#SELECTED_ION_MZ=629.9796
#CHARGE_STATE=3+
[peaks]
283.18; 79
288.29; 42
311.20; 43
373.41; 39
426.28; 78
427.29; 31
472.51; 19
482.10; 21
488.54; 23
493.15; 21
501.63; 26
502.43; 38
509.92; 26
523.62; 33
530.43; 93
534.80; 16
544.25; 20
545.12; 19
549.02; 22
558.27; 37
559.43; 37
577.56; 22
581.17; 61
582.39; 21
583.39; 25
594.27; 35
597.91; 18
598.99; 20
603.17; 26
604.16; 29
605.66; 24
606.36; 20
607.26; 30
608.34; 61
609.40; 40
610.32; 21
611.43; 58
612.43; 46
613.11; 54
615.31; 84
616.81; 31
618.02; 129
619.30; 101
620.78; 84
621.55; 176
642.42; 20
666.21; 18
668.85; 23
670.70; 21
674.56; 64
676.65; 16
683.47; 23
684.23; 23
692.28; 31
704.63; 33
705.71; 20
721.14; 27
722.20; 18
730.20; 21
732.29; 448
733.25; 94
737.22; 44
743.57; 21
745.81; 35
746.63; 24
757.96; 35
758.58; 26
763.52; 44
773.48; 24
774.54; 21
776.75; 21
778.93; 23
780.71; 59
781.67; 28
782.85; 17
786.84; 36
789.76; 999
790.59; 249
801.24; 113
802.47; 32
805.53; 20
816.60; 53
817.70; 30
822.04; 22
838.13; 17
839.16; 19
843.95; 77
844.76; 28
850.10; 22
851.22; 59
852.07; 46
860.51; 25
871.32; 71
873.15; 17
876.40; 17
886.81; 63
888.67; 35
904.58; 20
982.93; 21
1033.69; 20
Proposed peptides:
  FYDPDGGHILVDGVDIR, 99%
Mods: none
Monoisotopic mass: 1886.9163 Da
Error: +0.4 ppm
Neutral mass: 1886.917 Da
Residues the ladder does not order: F1-Y2, P4-I9, V11-D12, V14-D15, I16-R17
Fragment assignments: 288.29 [y2], 311.20 [b2], 426.28 [b3], 427.29 [b3 isotope], 502.43 [y4], 559.43 [y5], 732.29 [y14^2], 773.48 [y7], 789.76 [y15^2], 801.24 [b15^2], 886.81 [y8]

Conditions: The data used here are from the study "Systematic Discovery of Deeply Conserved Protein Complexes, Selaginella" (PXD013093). Species of origin: Selaginella moellendorffii. The sample: run type: fraction series; material: green tissue; extract: native protein extract, size exclusion chromatography; fraction: SEC fraction 03. Enzymatic digestion was performed using trypsin. The instrument in this experiment was Orbitrap Fusion Lumos. Low-resolution MS/MS; allow 0.5 m/z on fragment masses.